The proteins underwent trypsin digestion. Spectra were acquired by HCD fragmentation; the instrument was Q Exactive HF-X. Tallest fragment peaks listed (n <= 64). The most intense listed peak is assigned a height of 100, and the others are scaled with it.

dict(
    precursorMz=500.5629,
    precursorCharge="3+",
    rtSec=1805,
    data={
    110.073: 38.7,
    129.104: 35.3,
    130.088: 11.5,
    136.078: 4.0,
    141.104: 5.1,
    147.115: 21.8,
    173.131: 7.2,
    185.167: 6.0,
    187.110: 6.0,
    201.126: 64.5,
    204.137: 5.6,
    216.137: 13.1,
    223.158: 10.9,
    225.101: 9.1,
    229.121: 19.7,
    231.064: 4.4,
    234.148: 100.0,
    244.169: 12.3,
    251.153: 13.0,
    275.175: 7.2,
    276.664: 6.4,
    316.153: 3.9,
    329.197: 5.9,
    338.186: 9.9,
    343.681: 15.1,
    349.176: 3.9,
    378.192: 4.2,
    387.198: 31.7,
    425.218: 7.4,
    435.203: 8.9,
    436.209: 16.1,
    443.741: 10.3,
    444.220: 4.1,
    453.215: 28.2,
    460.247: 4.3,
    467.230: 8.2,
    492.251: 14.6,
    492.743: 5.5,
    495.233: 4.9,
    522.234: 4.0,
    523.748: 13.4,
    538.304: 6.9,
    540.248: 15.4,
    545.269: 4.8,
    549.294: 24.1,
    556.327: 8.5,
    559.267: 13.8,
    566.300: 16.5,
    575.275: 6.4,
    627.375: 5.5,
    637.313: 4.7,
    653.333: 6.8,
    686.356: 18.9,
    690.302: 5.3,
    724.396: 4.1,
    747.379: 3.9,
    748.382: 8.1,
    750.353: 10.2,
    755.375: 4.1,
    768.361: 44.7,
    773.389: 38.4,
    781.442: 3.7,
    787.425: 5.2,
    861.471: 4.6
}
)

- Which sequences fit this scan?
  SIHEIDDDDDTPK (99%)

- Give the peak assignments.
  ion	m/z
b(2)	201.126
imm. H	110.073
y(1)-H2O	129.104
y(1)	147.115
y(2)	244.169
y(1)-NH3	130.088
b(3)	338.186
b(4)	467.230
a(2)	173.131
y(5)	575.275
y(6)	690.302
y(4)	460.247

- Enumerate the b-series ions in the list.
  b2, b3 and b4.

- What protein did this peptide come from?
  Probable DNA-directed RNA polymerase subunit delta (rpoE, A0AB35G128, Leuconostoc gelidum), residues 90 to 102 (other genes whose proteins hold it: 1).

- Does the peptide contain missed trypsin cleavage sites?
  The peptide contains none.

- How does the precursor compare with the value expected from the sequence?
  Calculated m/z: 500.5547; error: +16.3 ppm.